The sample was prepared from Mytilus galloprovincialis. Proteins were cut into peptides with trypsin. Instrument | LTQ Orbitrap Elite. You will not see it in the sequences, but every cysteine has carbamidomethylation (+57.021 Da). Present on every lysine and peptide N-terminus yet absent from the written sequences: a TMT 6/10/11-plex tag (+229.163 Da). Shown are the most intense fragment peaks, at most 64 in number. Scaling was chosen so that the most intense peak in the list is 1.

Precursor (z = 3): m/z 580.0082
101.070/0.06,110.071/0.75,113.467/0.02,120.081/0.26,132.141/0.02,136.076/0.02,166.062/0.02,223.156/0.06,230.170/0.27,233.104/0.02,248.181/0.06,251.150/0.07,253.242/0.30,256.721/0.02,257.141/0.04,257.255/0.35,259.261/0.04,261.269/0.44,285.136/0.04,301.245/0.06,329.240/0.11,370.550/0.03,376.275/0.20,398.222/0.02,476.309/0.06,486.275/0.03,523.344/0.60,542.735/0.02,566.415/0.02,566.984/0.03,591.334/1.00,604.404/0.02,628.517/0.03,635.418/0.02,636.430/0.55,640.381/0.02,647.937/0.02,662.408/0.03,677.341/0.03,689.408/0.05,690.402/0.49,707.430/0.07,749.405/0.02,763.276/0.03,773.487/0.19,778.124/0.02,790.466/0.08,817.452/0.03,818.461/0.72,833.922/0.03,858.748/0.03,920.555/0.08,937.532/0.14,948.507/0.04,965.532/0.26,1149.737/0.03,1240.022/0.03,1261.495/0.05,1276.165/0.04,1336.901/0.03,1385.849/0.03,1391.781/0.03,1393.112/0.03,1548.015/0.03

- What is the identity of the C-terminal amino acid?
  Lysine, K.

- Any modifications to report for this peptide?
  None to report.

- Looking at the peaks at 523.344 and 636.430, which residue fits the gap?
  The match is leucine or isoleucine (L/I): gap 113.086, residue mass 113.084.

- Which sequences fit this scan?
  VFDVQFHLFK
Match confidence: firm, 99%

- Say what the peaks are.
  101.070 (Q immonium) | 110.071 (H immonium) | 120.081 (F immonium) | 223.156 (int HL-CO) | 230.170 (intact tag) | 251.150 (int HL) | 257.141 (int FH-CO) | 285.136 (int FH) | 301.245 (a1) | 329.240 (b1) | 376.275 (y1) | 398.222 (int FHL) | 476.309 (b2) | 523.344 (y2) | 591.334 (b3) | 636.430 (y3) | 662.408 (a4) | 690.402 (b4) | 773.487 (y4) | 790.466 (a5) | 818.461 (b5) | 920.555 (y5) | 937.532 (a6) | 948.507 (b6-NH3) | 965.532 (b6)

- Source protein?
  Echinoderm microtubule-associated protein-like 6 (MGAL_10B049191, A0A8B6BJR3), residues 34 to 43.

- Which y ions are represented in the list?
  y1, y2, y3, y4 and y5.

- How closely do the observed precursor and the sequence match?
  Referenced to the computed m/z of 580.0079, the error is +0.5 ppm.

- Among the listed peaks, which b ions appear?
  b1, b2, b3, b4, b5 and b6.